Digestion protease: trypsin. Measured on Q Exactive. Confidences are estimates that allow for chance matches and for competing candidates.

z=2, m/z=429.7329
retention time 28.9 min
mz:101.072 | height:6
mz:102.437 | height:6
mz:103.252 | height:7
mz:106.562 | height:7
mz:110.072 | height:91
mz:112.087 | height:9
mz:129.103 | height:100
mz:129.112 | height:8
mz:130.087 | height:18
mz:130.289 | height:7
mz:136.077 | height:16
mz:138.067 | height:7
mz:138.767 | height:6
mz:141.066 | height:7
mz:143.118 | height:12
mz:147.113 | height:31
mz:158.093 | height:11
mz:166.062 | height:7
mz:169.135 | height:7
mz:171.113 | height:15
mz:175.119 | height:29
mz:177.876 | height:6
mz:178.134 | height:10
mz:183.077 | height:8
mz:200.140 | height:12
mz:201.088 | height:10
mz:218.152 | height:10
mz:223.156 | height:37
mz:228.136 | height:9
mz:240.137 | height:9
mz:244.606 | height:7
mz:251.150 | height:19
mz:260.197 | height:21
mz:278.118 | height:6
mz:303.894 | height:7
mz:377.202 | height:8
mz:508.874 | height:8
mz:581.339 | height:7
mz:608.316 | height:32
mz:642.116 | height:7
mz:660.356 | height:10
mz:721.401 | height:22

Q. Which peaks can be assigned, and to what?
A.
mz,ion
175.119,y1
608.316,y5
721.401,y6
251.150,b2
158.093,y1-NH3
223.156,a2
110.072,imm H
112.087,imm R-NH3
129.112,imm R
136.077,imm Y

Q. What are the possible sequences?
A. HINYGVR
Est. probability: 0.85
Runners-up: something unlisted (prob. 0.15)